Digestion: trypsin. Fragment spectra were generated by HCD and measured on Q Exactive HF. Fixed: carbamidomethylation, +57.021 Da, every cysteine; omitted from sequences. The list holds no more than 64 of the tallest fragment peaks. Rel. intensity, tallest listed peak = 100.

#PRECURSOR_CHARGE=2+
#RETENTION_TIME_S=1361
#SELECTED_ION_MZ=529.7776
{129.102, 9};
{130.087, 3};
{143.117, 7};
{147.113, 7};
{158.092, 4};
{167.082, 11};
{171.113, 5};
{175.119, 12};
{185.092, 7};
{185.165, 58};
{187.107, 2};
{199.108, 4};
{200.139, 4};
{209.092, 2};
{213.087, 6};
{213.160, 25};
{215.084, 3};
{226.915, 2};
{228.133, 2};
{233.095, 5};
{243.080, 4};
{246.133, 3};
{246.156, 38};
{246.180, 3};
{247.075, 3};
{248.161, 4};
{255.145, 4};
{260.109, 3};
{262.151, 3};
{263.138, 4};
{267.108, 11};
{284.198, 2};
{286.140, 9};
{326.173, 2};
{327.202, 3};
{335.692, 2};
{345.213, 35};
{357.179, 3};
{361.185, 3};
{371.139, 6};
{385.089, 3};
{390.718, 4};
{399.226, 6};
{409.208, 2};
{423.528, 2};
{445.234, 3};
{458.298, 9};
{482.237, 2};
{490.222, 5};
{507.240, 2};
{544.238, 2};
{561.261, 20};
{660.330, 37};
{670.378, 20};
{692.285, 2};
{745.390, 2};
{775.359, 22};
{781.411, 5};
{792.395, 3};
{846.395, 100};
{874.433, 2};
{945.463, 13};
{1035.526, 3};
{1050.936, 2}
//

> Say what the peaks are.
846.395 (y8) | 185.165 (a2) | 246.156 (y2) | 660.330 (y6) | 213.160 (b2) | 775.359 (y7) | 561.261 (y5) | 945.463 (y9) | 175.119 (y1) | 286.140 (int VAD) | 143.117 (int VA-CO) | 399.226 (b4) | 171.113 (int VA) | 490.222 (y4) | 158.092 (y1-NH3) | 361.185 (y3) | 357.179 (int ADVA) | 544.238 (y5-NH3) | 284.198 (b3)

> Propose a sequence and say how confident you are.
IVADVAEDAR (99%)

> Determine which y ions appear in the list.
y1, y2, y3, y4, y5, y6, y7, y8 and y9.

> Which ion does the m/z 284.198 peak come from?
m/z 284.198 is labelled b3, which refers to the first 3 residues (IVA), charge 1+.

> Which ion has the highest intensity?
m/z 846.395 is due to y8, that is, the last 8 residues (ADVAEDAR), charge 1+.

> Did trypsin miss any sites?
There are none.